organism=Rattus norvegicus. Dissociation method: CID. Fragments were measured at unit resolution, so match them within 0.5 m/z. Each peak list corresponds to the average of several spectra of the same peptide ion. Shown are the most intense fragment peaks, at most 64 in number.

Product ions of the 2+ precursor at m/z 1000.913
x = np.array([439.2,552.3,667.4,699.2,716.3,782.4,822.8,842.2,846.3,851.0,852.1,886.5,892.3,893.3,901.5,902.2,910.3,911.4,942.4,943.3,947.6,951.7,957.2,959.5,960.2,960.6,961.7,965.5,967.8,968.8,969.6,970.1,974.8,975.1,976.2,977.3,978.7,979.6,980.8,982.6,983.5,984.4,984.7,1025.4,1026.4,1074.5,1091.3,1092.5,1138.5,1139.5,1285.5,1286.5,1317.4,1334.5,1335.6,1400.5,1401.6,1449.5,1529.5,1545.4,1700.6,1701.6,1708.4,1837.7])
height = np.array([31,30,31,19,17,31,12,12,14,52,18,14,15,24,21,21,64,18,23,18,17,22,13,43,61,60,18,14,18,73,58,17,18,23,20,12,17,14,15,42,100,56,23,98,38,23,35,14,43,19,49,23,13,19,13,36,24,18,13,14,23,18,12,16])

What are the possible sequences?
  WNGNEDM[Oxidation]IDQDDLYEK (very high, 99%)

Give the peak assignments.
y3+ = 439.2 | y4+ = 552.3 | y5+ = 667.4 | b6-NH3+ = 699.2 | b6+ = 716.3 | y6+ = 782.4 | y13++ = 822.8 | b7-NH3+ = 846.3 | y14++ = 851.0 | y7-H2O+ = 892.3 | y7-NH3+ = 893.3 | y7+ = 910.3 | y7+ iso1 = 911.4 | y8+ = 1025.4 | y8+ iso1 = 1026.4 | b9+ = 1091.3 | b9+ iso1 = 1092.5 | y9+ = 1138.5 | y9+ iso1 = 1139.5 | y10+ = 1285.5 | y10+ iso1 = 1286.5 | b11-NH3+ = 1317.4 | b11+ = 1334.5 | b11+ iso1 = 1335.6 | y11+ = 1400.5 | y11+ iso1 = 1401.6 | b12+ = 1449.5 | y12+ = 1529.5 | y14+ = 1700.6 | y14+ iso1 = 1701.6 | b15-NH3+ = 1837.7

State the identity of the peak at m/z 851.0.
The ion observed at m/z 851.0 is y14++. It represents the last 14 residues (GNEDMIDQDDLYEK), charge 2+.

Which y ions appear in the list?
y3, y4, y5, y6, y7, y8, y9, y10, y11, y12, y13 and y14.

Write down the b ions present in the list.
b6, b9, b11 and b12.

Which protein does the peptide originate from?
Prenylcysteine oxidase 1 (Pcyox1, Q99ML5), residues 484 to 499.